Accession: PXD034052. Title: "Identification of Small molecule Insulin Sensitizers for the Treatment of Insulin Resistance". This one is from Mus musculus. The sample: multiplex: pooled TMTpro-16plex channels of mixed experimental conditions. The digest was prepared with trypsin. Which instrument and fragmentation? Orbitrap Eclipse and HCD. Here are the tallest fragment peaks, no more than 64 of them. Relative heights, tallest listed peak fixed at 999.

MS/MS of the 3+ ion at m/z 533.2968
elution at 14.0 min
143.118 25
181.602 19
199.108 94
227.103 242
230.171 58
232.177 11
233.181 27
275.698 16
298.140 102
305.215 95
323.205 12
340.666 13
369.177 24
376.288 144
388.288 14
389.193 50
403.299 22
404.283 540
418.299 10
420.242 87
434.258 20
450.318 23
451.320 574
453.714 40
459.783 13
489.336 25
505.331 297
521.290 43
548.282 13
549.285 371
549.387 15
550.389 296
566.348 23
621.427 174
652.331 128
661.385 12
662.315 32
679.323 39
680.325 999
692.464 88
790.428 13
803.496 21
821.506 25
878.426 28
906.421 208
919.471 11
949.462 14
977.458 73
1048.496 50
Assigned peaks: 451.320 is y1; 550.389 is y2; 275.698 is y2²⁺; 621.427 is y3; 692.464 is y4; 821.506 is y5; 459.783 is y6²⁺; 420.242 is b1; 549.285 is b2; 680.325 is b3; 906.421 is b5; 977.458 is b6; 1048.496 is b7; 803.496 is y5-H2O; 662.315 is b3-H2O; 521.290 is a2; 652.331 is a3; 878.426 is a5; 949.462 is a6; 199.108 is PE-CO internal; 227.103 is PE internal; 298.140 is PEA internal; 369.177 is PEAA internal; 305.215 is tag ion
Potential peptides:
#1 [TMTpro]-DEMPEAAVK[TMTpro]: 99%
Molecular formula: C57[13C]14H118N12[15N]4O22S | Calculated monoisotopic mass: 1596.8678 Da | Error: +0.5 ppm | Cleavages seen: 8 of 8 | Taxon: Mus musculus | Observed mass: 1596.869 Da | Termini: one end was not made by the enzyme